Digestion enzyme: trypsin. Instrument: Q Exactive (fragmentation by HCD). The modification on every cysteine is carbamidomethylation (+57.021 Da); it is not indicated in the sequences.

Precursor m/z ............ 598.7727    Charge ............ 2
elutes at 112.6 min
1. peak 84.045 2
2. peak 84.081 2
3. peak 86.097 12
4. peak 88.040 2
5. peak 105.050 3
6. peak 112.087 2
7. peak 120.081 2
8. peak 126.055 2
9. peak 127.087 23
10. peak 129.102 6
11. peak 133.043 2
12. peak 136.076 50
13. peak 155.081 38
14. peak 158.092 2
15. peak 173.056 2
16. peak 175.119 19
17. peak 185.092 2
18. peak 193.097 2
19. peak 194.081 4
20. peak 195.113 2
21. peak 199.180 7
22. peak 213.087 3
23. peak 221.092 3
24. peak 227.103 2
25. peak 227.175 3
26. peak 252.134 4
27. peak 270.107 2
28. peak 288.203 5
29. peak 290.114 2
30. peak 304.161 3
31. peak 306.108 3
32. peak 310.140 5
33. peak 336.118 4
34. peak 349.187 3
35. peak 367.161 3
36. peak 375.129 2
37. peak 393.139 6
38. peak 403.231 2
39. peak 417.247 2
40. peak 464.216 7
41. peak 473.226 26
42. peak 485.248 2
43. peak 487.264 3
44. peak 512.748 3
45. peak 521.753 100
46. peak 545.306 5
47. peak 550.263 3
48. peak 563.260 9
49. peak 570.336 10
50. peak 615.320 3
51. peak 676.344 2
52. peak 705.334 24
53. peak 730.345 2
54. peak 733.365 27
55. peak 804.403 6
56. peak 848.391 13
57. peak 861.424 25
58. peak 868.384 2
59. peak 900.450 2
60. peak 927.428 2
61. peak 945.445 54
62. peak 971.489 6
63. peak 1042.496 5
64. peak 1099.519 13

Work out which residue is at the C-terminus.
That is arginine (R).

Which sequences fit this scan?
* DGYGVCQELR	very strong

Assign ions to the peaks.
mz,ion
136.08,imm Y
861.42,y7+
705.33,y5+
175.12,y1+
86.10,imm L/I
804.40,y6+
393.14,b4+
545.31,y4+
288.20,y2+
336.12,b3+
512.75,y8++
417.25,y3+
158.09,y1-NH3+
133.04,imm C(cam)
88.04,a1+
84.05,imm E-H2O
375.13,b4-H2O+
112.09,imm R-NH3
173.06,b2+